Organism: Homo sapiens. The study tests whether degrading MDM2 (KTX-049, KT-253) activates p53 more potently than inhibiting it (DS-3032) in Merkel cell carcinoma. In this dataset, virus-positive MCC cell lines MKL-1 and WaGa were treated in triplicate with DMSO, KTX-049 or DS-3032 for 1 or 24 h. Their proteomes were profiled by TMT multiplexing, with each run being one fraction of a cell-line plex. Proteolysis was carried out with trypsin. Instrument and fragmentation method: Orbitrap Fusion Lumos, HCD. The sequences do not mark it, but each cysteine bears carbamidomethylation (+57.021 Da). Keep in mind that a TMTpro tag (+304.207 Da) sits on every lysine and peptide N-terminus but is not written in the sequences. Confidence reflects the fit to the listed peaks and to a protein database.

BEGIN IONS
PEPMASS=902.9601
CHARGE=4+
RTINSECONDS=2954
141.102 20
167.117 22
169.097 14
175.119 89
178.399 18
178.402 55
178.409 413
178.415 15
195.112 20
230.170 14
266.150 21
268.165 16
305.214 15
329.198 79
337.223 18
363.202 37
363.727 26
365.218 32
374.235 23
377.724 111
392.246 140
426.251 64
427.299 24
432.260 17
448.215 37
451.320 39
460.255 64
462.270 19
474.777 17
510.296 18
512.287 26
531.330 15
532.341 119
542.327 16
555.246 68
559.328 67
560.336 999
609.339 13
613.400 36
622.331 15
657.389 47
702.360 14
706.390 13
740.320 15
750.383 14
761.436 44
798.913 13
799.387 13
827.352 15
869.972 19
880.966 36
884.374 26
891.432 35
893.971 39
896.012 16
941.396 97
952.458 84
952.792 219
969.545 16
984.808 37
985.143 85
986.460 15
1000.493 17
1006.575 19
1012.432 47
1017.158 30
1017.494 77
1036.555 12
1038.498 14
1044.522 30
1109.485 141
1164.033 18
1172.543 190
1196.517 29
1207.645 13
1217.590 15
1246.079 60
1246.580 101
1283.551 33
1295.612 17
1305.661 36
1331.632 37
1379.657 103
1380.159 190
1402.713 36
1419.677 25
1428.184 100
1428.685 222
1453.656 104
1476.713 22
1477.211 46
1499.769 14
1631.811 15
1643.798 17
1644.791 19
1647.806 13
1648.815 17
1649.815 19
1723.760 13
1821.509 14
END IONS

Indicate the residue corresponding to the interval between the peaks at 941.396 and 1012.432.
The step is 71.036; alanine (A) has residue mass 71.037 and matches it.

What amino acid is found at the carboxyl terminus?
R (arginine).

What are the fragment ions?
int(PA-CO) 141.102 | int(PP-CO) 167.117 | int(PA) 169.097 | y1 175.119 | int(PP) 195.112 | int(PAP) 266.150 | int(PAV) 268.165 | cleaved tag 305.214 | int(PAPP) 363.202 | int(PPAV) 365.218 | b1 392.246 | y4 448.215 | int(PAPPP) 460.255 | int(PPPAV) 462.270 | int(PPAVF) 512.287 | a3 532.341 | b3-H2O 542.327 | y11++ 555.246 | b3 560.336 | int(PPPAVF) 609.339 | int(PAARPE) 622.331 | b4 657.389 | y6 740.320 | y7 827.352 | y8 884.374 | y9 941.396 | y29+++ 952.458 | y29+++ M+1 952.792 | y30+++ 984.808 | y30+++ M+1 985.143 | y10 1012.432 | y31+++ 1017.158 | y31+++ M+1 1017.494 | y11 1109.485 | y24-NH3++ 1164.033 | y24++ 1172.543 | y12 1196.517 | y25++ 1246.079 | y25++ M+1 1246.580 | y13 1283.551 | y26++ 1295.612 | y28++ 1379.657 | y28++ M+1 1380.159 | y29-NH3++ 1419.677 | y29++ 1428.184 | y29++ M+1 1428.685 | y15 1453.656 | y30++ 1476.713 | y30++ M+1 1477.211 | b31++ 1631.811

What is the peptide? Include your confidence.
SPAPPPPAVFPAARPEPGDGLSSPAGGSYETGDR
Probability: 90%
Close rivals: nothing close

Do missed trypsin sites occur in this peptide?
No, none.

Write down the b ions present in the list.
b1, b3, b4 and b31.